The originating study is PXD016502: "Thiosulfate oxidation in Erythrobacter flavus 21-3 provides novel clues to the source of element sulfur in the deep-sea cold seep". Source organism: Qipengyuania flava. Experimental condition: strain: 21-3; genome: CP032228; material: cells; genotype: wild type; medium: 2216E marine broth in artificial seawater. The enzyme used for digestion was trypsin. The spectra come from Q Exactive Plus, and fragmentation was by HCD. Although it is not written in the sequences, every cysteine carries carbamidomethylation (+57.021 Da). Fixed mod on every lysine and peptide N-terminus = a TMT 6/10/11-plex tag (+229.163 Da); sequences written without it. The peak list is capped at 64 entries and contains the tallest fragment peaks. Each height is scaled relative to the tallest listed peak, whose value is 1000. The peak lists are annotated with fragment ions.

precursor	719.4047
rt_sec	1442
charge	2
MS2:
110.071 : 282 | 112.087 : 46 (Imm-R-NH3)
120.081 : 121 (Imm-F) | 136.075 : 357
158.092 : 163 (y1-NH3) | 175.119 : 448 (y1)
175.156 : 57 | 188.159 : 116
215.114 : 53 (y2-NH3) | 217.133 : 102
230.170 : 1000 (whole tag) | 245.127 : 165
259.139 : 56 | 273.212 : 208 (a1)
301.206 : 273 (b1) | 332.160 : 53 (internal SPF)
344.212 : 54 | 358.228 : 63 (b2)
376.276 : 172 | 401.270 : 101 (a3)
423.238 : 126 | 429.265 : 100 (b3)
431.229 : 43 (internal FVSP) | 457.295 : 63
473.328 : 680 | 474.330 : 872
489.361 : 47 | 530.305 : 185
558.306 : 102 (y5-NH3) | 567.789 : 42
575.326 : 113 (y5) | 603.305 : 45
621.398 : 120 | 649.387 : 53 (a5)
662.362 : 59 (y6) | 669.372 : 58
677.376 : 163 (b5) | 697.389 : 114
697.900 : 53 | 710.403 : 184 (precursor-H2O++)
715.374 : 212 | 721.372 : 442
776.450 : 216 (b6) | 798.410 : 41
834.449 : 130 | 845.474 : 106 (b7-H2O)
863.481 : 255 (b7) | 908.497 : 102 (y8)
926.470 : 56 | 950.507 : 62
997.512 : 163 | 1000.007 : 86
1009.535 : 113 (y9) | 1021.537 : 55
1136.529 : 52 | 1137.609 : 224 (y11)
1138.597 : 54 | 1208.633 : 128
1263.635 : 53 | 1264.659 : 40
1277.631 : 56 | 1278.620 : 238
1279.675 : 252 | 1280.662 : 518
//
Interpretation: AGATFVSPFVGR
Confidence in the match: secure
Formula: C64[13C]4H105N16[15N]O17 | Monoisotopic mass: 1436.7979 Da | Backbone bonds with an ion: 8 of 11 | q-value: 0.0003 | Observed mass: 1436.795 Da